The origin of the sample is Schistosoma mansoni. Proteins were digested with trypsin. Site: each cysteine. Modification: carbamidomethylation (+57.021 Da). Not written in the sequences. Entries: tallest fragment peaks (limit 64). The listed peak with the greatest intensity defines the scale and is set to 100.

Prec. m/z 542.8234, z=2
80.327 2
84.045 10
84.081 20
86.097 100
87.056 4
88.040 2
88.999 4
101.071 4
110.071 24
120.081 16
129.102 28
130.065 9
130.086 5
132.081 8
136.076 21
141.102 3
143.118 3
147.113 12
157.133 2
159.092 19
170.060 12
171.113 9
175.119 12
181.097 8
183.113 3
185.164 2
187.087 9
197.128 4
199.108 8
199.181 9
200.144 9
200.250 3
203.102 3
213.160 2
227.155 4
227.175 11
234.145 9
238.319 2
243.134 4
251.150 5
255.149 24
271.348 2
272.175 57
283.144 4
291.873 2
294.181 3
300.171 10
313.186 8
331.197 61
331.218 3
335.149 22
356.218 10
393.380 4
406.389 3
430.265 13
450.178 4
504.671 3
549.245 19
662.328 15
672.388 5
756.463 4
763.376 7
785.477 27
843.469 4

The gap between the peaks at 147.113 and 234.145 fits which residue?
Difference 87.032, in line with serine (S) (residue mass 87.032).

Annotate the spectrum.
147.113 -> y1; 234.145 -> y2; 331.197 -> y3; 430.265 -> y4; 672.388 -> y6; 785.477 -> y7; 300.171 -> b2; 129.102 -> y1-18; 130.086 -> y1-17; 313.186 -> y3-18; 272.175 -> a2; 197.128 -> internal VP; 199.181 -> internal II-28; 227.175 -> internal II; 243.134 -> internal LE; 356.218 -> internal ILE; 84.045 -> E-18 immonium; 84.081 -> K-17 immonium; 86.097 -> L/I immonium; 159.092 -> W immonium

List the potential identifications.
WIILEVPSK - 99%

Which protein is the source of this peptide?
Centromere/kinetochore protein zw10 homolog (A0A5K4EZM8), residues 225 to 233.

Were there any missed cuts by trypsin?
No, none.

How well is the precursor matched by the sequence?
By calculation the m/z is 542.8237, which means an error of -0.5 ppm.